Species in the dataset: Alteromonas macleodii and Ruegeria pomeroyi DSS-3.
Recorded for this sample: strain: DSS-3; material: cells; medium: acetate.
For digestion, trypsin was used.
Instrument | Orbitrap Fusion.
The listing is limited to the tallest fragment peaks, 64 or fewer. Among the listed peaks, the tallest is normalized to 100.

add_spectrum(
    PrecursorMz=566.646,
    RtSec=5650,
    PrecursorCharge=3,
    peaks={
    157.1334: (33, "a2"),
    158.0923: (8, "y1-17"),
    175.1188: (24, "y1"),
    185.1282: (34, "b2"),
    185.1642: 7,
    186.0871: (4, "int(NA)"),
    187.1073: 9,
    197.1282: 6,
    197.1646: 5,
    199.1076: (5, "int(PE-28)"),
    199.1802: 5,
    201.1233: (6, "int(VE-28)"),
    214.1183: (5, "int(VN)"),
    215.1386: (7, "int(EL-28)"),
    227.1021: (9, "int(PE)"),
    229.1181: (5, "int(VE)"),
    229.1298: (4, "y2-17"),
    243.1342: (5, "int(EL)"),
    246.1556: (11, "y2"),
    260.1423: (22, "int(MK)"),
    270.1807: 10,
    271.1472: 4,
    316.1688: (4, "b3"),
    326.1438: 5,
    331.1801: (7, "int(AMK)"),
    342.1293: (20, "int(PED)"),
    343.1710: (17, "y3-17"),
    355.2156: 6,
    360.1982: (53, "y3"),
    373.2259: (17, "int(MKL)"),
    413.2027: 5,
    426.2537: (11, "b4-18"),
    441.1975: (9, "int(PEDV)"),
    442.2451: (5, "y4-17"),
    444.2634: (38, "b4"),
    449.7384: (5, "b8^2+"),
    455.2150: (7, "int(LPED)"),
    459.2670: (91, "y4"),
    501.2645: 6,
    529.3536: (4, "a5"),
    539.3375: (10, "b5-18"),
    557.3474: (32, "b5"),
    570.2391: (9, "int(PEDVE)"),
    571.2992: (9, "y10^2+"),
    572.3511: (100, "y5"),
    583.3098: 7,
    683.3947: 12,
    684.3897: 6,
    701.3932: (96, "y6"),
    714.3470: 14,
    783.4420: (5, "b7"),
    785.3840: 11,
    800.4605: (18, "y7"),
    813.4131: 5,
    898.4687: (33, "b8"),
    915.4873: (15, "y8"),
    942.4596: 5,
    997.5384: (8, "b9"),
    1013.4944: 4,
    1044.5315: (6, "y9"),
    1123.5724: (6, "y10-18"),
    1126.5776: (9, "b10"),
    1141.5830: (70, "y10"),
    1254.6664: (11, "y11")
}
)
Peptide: IAMKLPEDVELVNAR
Assignment confidence: near certain, 99%
PTMs: none | Intensity explained: 87% | Bond coverage: 13 of 14 | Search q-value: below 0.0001 | Organism: Ruegeria pomeroyi | Precursor neutral mass: 1696.916 Da | Order taken from the database: I1-A2